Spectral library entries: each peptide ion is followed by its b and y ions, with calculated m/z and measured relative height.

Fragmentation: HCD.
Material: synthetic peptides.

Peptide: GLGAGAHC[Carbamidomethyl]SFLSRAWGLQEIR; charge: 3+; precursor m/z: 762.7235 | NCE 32
[861.941, 100] "y14^2+"
[994.500, 89] "y17^2+"
[930.470, 85] "y15^2+"
[1058.529, 81] "y19^2+"
[288.203, 63] "y2"
[228.134, 44] "b3"
[781.926, 42] "y13^2+"
[171.113, 24] "b2"
[175.119, 24] "y1"
[965.989, 24] "y16^2+"
[999.984, 18] "b19^2+"
[1030.018, 17] "y18^2+"
[564.289, 15] "b7"
[715.410, 15] "y6"
[738.410, 11] "y12^2+"
[901.489, 11] "y7"
[972.526, 11] "y8"
[299.171, 9] "b4"
[608.333, 8] "y10^2+"
[664.875, 8] "y11^2+"
[935.462, 7] "b18^2+"
[724.320, 6] "b8"
[356.193, 5] "b5"
[427.230, 5] "b6"
[786.380, 5] "b15^2+"
[657.822, 4] "b13^2+"
[871.433, 4] "b17^2+"
[545.304, 3] "y4"
[564.817, 3] "y9^2+"
[693.341, 3] "b14^2+"
[814.891, 3] "b16^2+"
[417.246, 2] "y3"
[811.352, 2] "b9"
[1056.526, 2] "b20^2+"

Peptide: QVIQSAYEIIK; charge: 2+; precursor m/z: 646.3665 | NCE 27
[823.456, 100] "y7"
[1064.599, 86] "y9"
[951.515, 63] "y8"
[228.134, 58] "b2"
[736.424, 28] "y6"
[341.218, 23] "b3"
[147.113, 21] "y1"
[665.387, 21] "y5"
[260.197, 19] "y2"
[373.281, 12] "y3"
[476.261, 12] "y8^2+"
[502.324, 12] "y4"
[532.803, 12] "y9^2+"
[1163.667, 5] "y10"
[469.277, 2] "b4"

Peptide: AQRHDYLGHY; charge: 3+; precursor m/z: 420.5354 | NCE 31
[304.649, 100] "b5^2+"
[386.180, 60] "b6^2+"
[608.290, 55] "b5"
[941.459, 52] "b8"
[471.233, 47] "b8^2+"
[376.162, 45] "y3"
[182.081, 44] "y1"
[319.140, 39] "y2"
[247.135, 34] "b4^2+"
[489.246, 31] "y4"
[356.204, 26] "b3"
[493.263, 21] "b4"
[652.309, 16] "y5"
[771.353, 16] "b6"
[442.722, 13] "b7^2+"
[530.752, 11] "y8^2+"
[884.437, 11] "b7"
[767.336, 8] "y6"
[452.701, 6] "y7^2+"
[594.781, 6] "y9^2+"
[200.103, 5] "b2"

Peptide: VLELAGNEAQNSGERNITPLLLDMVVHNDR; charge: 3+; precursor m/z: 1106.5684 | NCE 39
[213.160, 100] "b2"
[175.119, 75] "y1"
[870.425, 69] "y7"
[342.202, 66] "b3"
[541.248, 28] "y4"
[1421.757, 26] "y12"
[640.316, 24] "y5"
[985.452, 24] "y8"
[404.189, 16] "y3"
[1098.536, 16] "y9"
[1211.620, 16] "y10"
[739.385, 14] "y6"
[290.146, 10] "y2"
[1246.637, 9] "y22^2+"
[1396.691, 9] "y25^2+"
[1324.704, 7] "y11"
[1432.209, 7] "y26^2+"
[1522.805, 6] "y13"
[1090.068, 5] "y19^2+"

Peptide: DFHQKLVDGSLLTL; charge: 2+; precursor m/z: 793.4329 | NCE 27
[620.820, 100] "b11^2+"
[233.150, 69] "y2"
[677.362, 63] "b12^2+"
[727.886, 53] "b13^2+"
[564.278, 33] "b10^2+"
[868.468, 28] "b7"
[983.495, 21] "b8"
[1240.632, 21] "b11"
[400.162, 20] "b3"
[528.220, 17] "b4"
[769.399, 17] "b6"
[1353.716, 16] "b12"
[346.234, 14] "y3"
[656.315, 12] "b5"
[1127.548, 10] "b10"
[735.919, 6] "y13^2+"
[132.102, 5] "y1"
[718.398, 5] "y7"
[1058.646, 5] "y10"
[492.251, 4] "b8^2+"
[1040.516, 4] "b9"
[459.318, 3] "y4"
[1186.704, 3] "y11"
[263.103, 2] "b2"
[520.762, 2] "b9^2+"
[817.467, 2] "y8"
[930.551, 2] "y9"

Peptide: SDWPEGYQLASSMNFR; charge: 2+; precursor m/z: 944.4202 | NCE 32
[812.372, 100] "y7"
[741.335, 73] "y6"
[925.456, 70] "y8"
[1273.599, 59] "y11"
[1053.515, 57] "y9"
[1499.695, 54] "y13"
[750.351, 53] "y13^2+"
[1402.642, 25] "y12"
[654.303, 21] "y5"
[1216.578, 21] "y10"
[175.119, 14] "y1"
[389.146, 14] "b3"
[843.391, 11] "y14^2+"
[436.230, 10] "y3"
[486.198, 10] "b4"
[567.271, 10] "y4"
[322.187, 8] "y2"
[672.262, 3] "b6"
[963.384, 3] "b8"
[615.241, 2] "b5"

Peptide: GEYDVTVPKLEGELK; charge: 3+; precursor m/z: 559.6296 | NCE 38
[913.535, 100] "y8"
[457.271, 38] "y8^2+"
[187.071, 35] "b2"
[688.388, 30] "y6"
[260.197, 23] "y2"
[446.261, 19] "y4"
[147.113, 18] "y1"
[575.304, 18] "y5"
[816.483, 13] "y7"
[1012.604, 9] "y9"
[1113.651, 8] "y10"
[408.745, 4] "y7^2+"
[606.864, 4] "y11^2+"
[664.377, 4] "y12^2+"
[506.806, 3] "y9^2+"
[288.155, 2] "y5^2+"
[465.162, 2] "b4"
[1212.720, 2] "y11"

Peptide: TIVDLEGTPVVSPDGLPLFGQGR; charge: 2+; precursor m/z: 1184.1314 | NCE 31
[1538.833, 100] "y15"
[1243.643, 56] "y12"
[774.426, 53] "y7"
[944.531, 50] "y9"
[1156.611, 44] "y11"
[1342.711, 23] "y13"
[429.234, 22] "b4"
[215.139, 19] "b2"
[417.220, 19] "y4"
[1696.902, 17] "y17"
[564.289, 11] "y5"
[232.140, 8] "y2"
[829.430, 8] "b8"
[542.318, 7] "b5"
[671.361, 6] "b6"
[1825.944, 6] "y18"
[314.207, 5] "b3"
[1059.558, 5] "y10"
[1639.880, 5] "y16"
[728.383, 4] "b7"
[175.119, 3] "y1"
[360.199, 3] "y3"
[887.510, 3] "y8"
[1025.551, 3] "b10"
[1441.780, 3] "y14"
[769.920, 2] "y15^2+"
[677.373, 1] "y6"
[926.483, 1] "b9"
[1124.620, 1] "b11"

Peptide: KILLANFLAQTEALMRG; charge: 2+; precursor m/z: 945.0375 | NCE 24
[907.521, 100] "b16^2+"
[976.488, 100] "y9"
[1089.572, 75] "y10"
[539.392, 67] "b5"
[800.503, 67] "b7"
[468.354, 58] "b4"
[905.451, 58] "y8"
[547.302, 50] "y5"
[913.587, 50] "b8"
[984.624, 50] "b9"
[1350.683, 50] "y12"
[777.392, 42] "y7"
[824.448, 42] "y15^2+"
[355.270, 33] "b3"
[363.181, 33] "y3"
[1112.683, 33] "b10"
[1236.641, 33] "y11"
[1421.721, 33] "y13"
[476.265, 25] "y4"
[653.434, 25] "b6"
[676.345, 25] "y6"
[880.990, 25] "y16^2+"
[232.140, 17] "y2"

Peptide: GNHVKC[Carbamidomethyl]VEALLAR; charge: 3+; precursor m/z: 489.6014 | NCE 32
[543.361, 100] "y5"
[672.404, 66] "y6"
[359.240, 56] "y3"
[472.324, 55] "y4"
[309.131, 31] "b3"
[175.119, 23] "y1"
[408.199, 23] "b4"
[246.156, 22] "y2"
[348.666, 21] "b6^2+"
[771.472, 14] "y7"
[931.503, 11] "y8"
[398.200, 10] "b7^2+"
[530.303, 9] "y9^2+"
[462.721, 7] "b8^2+"
[498.240, 7] "b9^2+"
[172.072, 6] "b2"
[648.366, 6] "y11^2+"
[536.294, 5] "b5"
[579.837, 5] "y10^2+"
[696.325, 5] "b6"
[236.666, 4] "y4^2+"
[1059.598, 4] "y9"
[795.393, 3] "b7"
[554.782, 2] "b10^2+"
[924.436, 2] "b8"
[995.473, 2] "b9"
[268.651, 1] "b5^2+"